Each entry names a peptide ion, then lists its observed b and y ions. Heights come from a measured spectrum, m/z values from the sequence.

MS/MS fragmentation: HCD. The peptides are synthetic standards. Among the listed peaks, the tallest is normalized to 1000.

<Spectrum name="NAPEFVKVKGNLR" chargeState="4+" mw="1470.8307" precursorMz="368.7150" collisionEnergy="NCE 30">
<productMz>175.119 186.087 272.180 288.203 294.185 305.203 343.719 354.226 397.240 402.246 407.767 429.591 457.301 459.267 530.835 587.362 595.356 643.883 686.431 814.526 913.594</productMz>
<I>330 80 20 130 140 50 140 70 60 70 410 1000 270 580 450 460 500 30 290 110 30</I>
<assignment>"y1+" "b2+" "y7+++" "y2+" "y5++" "y8+++" "y6++" "y9+++" "y10+++" "y3+" "y7++" "y11+++" "y8++" "y4+" "y9++" "y5+" "y10++" "y11++" "y6+" "y7+" "y8+"</assignment>
</Spectrum>

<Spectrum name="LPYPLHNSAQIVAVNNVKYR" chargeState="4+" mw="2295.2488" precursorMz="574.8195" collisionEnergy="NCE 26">
<productMz>175.119 211.144 354.873 374.207 397.219 418.227 446.754 461.743 466.277 482.272 497.261 531.806 561.291 571.645 588.348 617.833 641.690 652.378 679.389 687.896 696.045 702.885 728.396 731.412 788.434 793.432 892.500 962.032 963.537 1062.605</productMz>
<I>50 400 50 75 50 75 200 100 100 650 75 850 475 100 700 100 975 275 75 100 1000 75 850 175 225 250 100 175 275 100</I>
<assignment>"y1+" "b2+" "y9+++" "b3+" "y6++" "b7++" "y7++" "b8++" "y3+" "y8++" "b9++" "y9++" "b10++" "y15+++" "y10++" "b11++" "y17+++" "y11++" "y5+" "y12++" "y18+++" "b13++" "y19+++" "y13++" "y14++" "y6+" "y7+" "y17++" "y8+" "y9+"</assignment>
</Spectrum>

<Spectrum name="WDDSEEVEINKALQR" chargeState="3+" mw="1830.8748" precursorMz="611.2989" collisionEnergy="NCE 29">
<productMz>175.119 302.114 303.178 308.200 365.222 416.262 417.140 421.764 486.285 487.299 535.819 600.341 615.394 664.862 708.378 729.437 765.892 823.405 842.521 971.563 1070.632 1199.674</productMz>
<I>80 110 60 30 80 110 20 110 180 280 280 400 120 240 480 280 920 1000 130 200 70 40</I>
<assignment>"y1+" "b2+" "y2+" "y5++" "y6++" "y3+" "b3+" "y7++" "y8++" "y4+" "y9++" "y10++" "y5+" "y11++" "y12++" "y6+" "y13++" "y14++" "y7+" "y8+" "y9+" "y10+"</assignment>
</Spectrum>